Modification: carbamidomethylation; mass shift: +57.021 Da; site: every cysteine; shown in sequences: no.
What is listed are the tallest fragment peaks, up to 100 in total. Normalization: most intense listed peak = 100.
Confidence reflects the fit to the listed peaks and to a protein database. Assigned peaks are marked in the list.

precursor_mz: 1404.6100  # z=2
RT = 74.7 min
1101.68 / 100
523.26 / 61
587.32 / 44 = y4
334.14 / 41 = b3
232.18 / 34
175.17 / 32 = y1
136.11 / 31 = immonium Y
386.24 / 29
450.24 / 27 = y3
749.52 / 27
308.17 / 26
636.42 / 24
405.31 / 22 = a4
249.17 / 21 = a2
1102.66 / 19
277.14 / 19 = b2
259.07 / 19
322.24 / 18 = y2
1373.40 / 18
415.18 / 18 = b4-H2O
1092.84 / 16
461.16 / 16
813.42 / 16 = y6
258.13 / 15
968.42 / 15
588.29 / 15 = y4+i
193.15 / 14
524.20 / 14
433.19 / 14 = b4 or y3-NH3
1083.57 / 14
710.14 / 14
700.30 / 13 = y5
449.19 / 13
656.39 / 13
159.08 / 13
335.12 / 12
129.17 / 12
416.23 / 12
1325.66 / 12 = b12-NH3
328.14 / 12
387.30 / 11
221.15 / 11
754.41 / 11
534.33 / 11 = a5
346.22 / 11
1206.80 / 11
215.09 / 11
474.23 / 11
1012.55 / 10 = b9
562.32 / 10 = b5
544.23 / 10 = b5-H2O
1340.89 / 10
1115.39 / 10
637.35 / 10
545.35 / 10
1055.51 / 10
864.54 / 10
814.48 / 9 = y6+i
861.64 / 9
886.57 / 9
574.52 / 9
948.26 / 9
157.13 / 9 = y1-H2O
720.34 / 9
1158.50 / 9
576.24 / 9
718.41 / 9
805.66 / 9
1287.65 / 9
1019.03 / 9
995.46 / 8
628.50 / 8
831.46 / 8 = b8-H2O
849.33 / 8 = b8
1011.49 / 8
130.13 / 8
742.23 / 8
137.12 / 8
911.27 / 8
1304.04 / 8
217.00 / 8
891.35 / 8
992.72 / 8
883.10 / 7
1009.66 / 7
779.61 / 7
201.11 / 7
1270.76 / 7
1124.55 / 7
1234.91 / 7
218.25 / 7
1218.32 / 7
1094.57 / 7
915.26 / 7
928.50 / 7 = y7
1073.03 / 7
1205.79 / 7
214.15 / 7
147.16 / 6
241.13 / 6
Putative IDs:
* LYGVEESAYSNEDEM[Oxidation]FDLIHQM[Oxidation]R (0.99)
Formula: C120H178N30O44S2 | Explained intensity: 30% | Bond coverage: 12 of 22 | Protein: Fructose-bisphosphate aldolase class 1 (MSMEG_3507, A0QY23) | Protein's organism: Mycolicibacterium smegmatis | Precursor neutral mass: 2807.205 Da | Order not fixed by the main ion series: L1-Y2, V4-E5, E6-A8, S10-F16

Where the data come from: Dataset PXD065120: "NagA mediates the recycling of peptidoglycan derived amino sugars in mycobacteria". Origin (species): Mycolicibacterium smegmatis. The sample: material: whole cells; medium: Middlebrook 7H9; time: mid-exponential phase (OD600 0.8); genotype: nagA deletion mutant. Digested with trypsin. The instrument used was Orbitrap Fusion. The fragment scans are low resolution (about ±0.5 m/z).